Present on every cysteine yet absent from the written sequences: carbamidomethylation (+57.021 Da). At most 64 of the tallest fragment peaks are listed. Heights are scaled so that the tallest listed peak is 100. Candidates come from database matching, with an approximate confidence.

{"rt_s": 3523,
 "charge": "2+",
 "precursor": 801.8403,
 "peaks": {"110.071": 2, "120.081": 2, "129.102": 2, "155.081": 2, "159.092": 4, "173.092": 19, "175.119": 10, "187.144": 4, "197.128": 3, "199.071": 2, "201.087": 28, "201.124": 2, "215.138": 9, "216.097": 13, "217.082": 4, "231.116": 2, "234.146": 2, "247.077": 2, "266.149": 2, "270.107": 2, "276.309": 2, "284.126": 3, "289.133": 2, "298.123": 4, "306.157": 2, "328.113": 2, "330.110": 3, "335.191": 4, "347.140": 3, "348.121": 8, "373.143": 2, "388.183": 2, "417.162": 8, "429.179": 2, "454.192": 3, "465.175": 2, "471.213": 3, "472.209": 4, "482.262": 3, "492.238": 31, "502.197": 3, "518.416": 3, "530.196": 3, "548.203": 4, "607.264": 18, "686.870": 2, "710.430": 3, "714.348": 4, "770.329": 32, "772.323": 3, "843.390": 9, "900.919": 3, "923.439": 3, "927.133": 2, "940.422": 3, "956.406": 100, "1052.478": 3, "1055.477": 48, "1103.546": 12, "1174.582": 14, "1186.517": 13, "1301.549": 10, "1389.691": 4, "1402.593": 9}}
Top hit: AETN[Deamidated]MVWYDWMR
Match confidence: 0.99
Modified residues: deamidation on N4
Elemental formula: C72H99N17O21S2
Calculated monoisotopic mass: 1601.6643 Da
Matched intensity: 70%
Source protein: Xaa-Pro aminopeptidase 3 (XPNPEP3, Q9NQH7)
Location: 197-208
Protein's organism: Homo sapiens
Observed mass: 1601.666 Da
Order taken from the database: A1-E2
Fragment annotation:
- imm. W, 159.092
- a2, 173.092
- y1, 175.119
- TN[Deamidated]-18 internal, 199.071
- b2, 201.087
- TN[Deamidated] internal, 217.082
- MV internal, 231.116
- b3-18, 284.126
- y2-17, 289.133
- y2, 306.157
- TN[Deamidated]M-18 internal, 330.110
- TN[Deamidated]M internal, 348.121
- b4, 417.162
- WYD internal, 465.175
- y3, 492.238
- b5-18, 530.196
- b5, 548.203
- y4, 607.264
- y5, 770.329
- y6, 956.406
- y7, 1055.477
- y8, 1186.517
- y9, 1301.549
- y10, 1402.593

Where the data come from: The sample originates from Homo sapiens. The sample was digested using trypsin. MS2 fragmentation method: HCD.